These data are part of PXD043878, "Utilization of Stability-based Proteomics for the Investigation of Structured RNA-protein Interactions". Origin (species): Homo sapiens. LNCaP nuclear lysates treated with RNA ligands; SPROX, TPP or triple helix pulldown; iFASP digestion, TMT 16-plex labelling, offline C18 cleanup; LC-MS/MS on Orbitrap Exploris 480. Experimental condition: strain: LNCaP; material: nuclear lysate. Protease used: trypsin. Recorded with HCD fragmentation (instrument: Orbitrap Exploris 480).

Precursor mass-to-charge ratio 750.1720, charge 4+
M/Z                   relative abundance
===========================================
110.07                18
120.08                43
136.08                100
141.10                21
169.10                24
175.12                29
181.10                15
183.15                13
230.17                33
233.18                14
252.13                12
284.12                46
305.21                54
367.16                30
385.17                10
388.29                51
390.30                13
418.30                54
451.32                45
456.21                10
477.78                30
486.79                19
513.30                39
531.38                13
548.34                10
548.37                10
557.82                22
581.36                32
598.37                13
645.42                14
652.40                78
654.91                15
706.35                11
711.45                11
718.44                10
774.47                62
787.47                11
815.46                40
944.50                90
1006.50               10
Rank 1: [+304.2071]-LYAYEPADTALLLDNM[+15.9949]K[+304.2071]K[+304.2071] - fairly high, 90%
Modifications: a TMTpro tag on the N-terminus, oxidation on M16, a TMTpro tag on K17 and a TMTpro tag on K18; Cleavages seen: 6 of 17; From protein: Anterior gradient protein 2 homolog (AGR2, O95994); Organism: Homo sapiens; Observed mass: 2996.659 Da; Residues the ladder does not order: P6-K17
Matched peaks:
451.32 y_1
418.30 b_1
581.36 b_2
652.40 b_3
815.46 b_4
944.50 b_5
390.30 a_1
787.47 a_4
284.12 internal-PAD
385.17 internal-PADT
456.21 internal-PADTA
136.08 immonium Y
305.21 cleaved tag